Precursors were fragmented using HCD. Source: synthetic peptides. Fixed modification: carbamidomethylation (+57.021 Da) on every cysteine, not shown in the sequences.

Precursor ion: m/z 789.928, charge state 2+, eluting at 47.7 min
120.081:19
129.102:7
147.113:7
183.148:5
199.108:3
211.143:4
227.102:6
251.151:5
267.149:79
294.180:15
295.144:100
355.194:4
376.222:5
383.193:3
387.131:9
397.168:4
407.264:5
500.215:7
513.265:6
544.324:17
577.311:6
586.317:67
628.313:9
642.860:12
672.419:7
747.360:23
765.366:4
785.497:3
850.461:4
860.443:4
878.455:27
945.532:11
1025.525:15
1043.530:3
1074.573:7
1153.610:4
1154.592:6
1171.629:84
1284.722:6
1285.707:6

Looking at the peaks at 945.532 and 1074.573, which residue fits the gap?
The gap comes to 129.041. The residue that fits is glutamate (E), residue mass 129.043.

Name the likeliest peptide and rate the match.
FFIPECLKHIFK
Match confidence: 0.99

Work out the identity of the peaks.
m/z 120.081: immonium F
m/z 129.102: y1-H2O
m/z 147.113: y1
m/z 183.148: int IP-CO
m/z 199.108: int PE-CO
m/z 211.143: int IP
m/z 227.102: int PE
m/z 251.151: int HI
m/z 267.149: a2
m/z 294.180: y2
m/z 295.144: b2
m/z 387.131: int PEC
m/z 407.264: y3
m/z 500.215: int IPEC
m/z 544.324: y4
m/z 577.311: y9-H2O^2
m/z 586.317: y9^2
m/z 628.313: int PECLK
m/z 642.860: y10^2
m/z 672.419: y5
m/z 765.366: int PECLKH
m/z 785.497: y6
m/z 945.532: y7
m/z 1074.573: y8
m/z 1153.610: y9-H2O
m/z 1171.629: y9
m/z 1284.722: y10